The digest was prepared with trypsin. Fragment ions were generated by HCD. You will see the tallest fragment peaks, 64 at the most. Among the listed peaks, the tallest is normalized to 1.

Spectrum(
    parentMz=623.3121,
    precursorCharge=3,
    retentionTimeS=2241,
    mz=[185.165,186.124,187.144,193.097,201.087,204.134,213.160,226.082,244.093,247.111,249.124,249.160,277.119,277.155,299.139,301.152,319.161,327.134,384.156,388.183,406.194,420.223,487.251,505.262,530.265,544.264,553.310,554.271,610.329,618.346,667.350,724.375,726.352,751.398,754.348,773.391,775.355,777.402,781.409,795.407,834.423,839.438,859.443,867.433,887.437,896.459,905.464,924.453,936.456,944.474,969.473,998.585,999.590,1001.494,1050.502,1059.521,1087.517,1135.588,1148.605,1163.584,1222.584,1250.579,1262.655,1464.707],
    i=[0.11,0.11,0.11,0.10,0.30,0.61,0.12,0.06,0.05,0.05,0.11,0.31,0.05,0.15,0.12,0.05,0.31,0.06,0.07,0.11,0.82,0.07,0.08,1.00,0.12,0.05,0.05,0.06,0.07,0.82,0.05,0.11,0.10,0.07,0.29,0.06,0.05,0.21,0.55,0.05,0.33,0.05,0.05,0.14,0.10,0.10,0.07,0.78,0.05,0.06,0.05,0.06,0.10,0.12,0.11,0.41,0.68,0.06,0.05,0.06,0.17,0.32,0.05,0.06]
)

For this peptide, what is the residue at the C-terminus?
Lysine [K].

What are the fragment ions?
ion	m/z
IV-CO internal	185.17
y2-H2O	186.12
b2	201.09
y2	204.13
IV internal	213.16
EN-H2O internal	226.08
EN internal	244.09
YI-CO internal	249.16
YI internal	277.16
YY-CO internal	299.14
y3-H2O	301.15
y3	319.16
YY internal	327.13
GYY internal	384.16
y4-H2O	388.18
y4	406.19
y5-H2O	487.25
y5	505.26
b10²⁺	544.26
PRGEL internal	553.31
PRGELG internal	610.33
y6	618.35
a7	726.35
b7	754.35
y14²⁺	777.40
y7	781.41
y15²⁺	834.42
a8	839.44
b8	867.43
a9	896.46
b9	924.45
y8	944.47
y9	1001.49
a10	1059.52
b10	1087.52
a11	1222.58
b11	1250.58

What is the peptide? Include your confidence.
AENPRGELGYYIVSDGK
Probability correct: 99%

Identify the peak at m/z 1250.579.
The annotation at m/z 1250.579 is b11, which stands for the first 11 residues (AENPRGELGYY), charge 1+.

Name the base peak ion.
m/z 505.262 represents y5, namely the last 5 residues (VSDGK), charge 1+.

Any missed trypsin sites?
Missed cleavage count: 1; located after R5.